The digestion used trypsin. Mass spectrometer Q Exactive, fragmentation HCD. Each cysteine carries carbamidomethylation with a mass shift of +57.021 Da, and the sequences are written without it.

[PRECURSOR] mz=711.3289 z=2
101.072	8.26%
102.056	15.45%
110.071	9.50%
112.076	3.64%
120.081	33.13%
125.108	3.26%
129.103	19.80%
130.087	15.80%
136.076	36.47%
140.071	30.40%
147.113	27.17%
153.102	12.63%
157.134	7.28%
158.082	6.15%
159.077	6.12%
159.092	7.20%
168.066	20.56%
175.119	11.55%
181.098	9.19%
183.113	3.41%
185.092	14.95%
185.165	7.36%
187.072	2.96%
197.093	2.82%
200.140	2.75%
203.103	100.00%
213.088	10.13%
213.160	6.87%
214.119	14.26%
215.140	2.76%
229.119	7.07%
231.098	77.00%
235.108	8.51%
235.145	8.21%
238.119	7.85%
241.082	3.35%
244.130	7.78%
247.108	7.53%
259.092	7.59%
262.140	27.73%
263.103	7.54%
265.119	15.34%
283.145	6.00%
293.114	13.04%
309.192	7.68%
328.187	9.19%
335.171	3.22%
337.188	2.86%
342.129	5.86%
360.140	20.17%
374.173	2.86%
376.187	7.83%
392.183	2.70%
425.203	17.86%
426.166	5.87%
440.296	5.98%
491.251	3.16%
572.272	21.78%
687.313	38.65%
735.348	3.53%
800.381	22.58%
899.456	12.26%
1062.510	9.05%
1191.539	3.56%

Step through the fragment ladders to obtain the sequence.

For precursor m/z 711.3289 and charge 2+: neutral mass 1420.643 Da.

The y ions, taken from the C-terminus, build up from water plus a proton (19.018):
y1 147.113: +128.095 = K
y2 262.140: +115.027 = D
y3 425.203: +163.063 = Y
y4 572.272: +147.069 = F
y6 800.381: +228.109 = a gap that fits D + L/I, or E + V, or M + P (order open)
y7 899.456: +99.075 = V
y8 1062.510: +163.054 = Y
The last y ion falls 359.14 short of MH+, which corresponds to an open gap

Stepping through the b ions from the N-terminus, beginning from a proton (1.007):
b2 231.098: +230.091 = a gap that fits E + T, or M + V (order open)
b3 360.140: +129.042 = E

That gives [gap 230.091]EYV[gap 228.109]FYDK; these steps do not settle the rest.

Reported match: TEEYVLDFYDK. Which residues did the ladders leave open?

- TE: calculated 230.090, observed 230.091
- LD: calculated 228.111, observed 228.109
Whole peptide: calculated 1420.640 Da, measured 1420.643.

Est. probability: 99%
Fragment assignments: 203.103 (a2), 231.098 (b2), 136.076 (imm(Y)), 120.081 (imm(F)), 262.140 (y2), 147.113 (y1), 800.381 (y6), 572.272 (y4), 360.140 (b3), 129.103 (y1-18), 425.203 (y3), 130.087 (y1-17), 102.056 (imm(E)), 265.119 (int. EY-28), 293.114 (int. EY), 899.456 (y7), 213.088 (b2-18), 328.187 (int. VLD), 1062.510 (y8), 235.108 (int. DF-28), 376.187 (int. LDF), 244.130 (y2-18), 259.092 (int. EE), 263.103 (int. DF), 185.165 (int. VL-28), 229.119 (int. LD), 213.160 (int. VL), 426.166 (int. DFY), 342.129 (b3-18), 241.082 (int. EE-18), 491.251 (int. YVLD), 392.183 (y6-17(2+))